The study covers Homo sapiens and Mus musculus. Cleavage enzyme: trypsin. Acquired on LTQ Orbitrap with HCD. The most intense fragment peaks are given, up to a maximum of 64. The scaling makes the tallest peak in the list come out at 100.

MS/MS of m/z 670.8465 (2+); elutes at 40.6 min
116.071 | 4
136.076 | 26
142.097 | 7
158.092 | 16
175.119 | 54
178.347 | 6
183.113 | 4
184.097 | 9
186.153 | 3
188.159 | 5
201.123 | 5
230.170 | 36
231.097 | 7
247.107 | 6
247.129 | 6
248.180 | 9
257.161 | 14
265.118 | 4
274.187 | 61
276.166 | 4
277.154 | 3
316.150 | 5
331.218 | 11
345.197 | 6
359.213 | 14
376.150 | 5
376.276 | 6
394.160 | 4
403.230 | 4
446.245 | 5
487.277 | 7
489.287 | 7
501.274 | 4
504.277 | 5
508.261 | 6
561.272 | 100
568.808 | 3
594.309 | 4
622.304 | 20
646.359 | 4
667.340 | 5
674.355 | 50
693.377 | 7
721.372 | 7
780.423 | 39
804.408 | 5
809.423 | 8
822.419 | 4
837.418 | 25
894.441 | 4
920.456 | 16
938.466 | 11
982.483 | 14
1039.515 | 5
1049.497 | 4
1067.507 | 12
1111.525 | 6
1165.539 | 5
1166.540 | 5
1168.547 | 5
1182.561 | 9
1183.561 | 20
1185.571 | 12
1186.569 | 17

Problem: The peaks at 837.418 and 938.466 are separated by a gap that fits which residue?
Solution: They sit 101.048 apart, and that matches threonine (T) (residue mass 101.048).

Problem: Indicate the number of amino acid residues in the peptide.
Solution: A total of 9 residues.

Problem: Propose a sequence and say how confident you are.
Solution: {"[+229.1629]-ESDIYTEVR": "99%"}

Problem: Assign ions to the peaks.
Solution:
imm(Y): 136.076
y1-17: 158.092
y1: 175.119
intact tag: 230.170
internal-TE: 231.097
internal-YT-18: 247.107
y2-17: 257.161
internal-YT: 265.118
y2: 274.187
internal-IY: 277.154
internal-SDI: 316.150
a1: 331.218
b1: 359.213
internal-YTE-18: 376.150
internal-YTE: 394.160
y3: 403.230
b2: 446.245
y4: 504.277
b3: 561.272
a4: 646.359
y5: 667.340
b4: 674.355
y6: 780.423
a5: 809.423
b5: 837.418
b6-18: 920.456
b6: 938.466
y8: 982.483
a7: 1039.515
b7-18: 1049.497
b7: 1067.507

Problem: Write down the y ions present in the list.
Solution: y1, y2, y3, y4, y5, y6 and y8.

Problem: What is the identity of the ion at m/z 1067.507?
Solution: The ion observed at m/z 1067.507 is b7. It represents the first 7 residues (ESDIYTE), charge 1+.

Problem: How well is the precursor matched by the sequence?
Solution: Theory gives m/z 670.8484; the error is then -2.8 ppm.

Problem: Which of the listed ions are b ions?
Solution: b1, b2, b3, b4, b5, b6 and b7.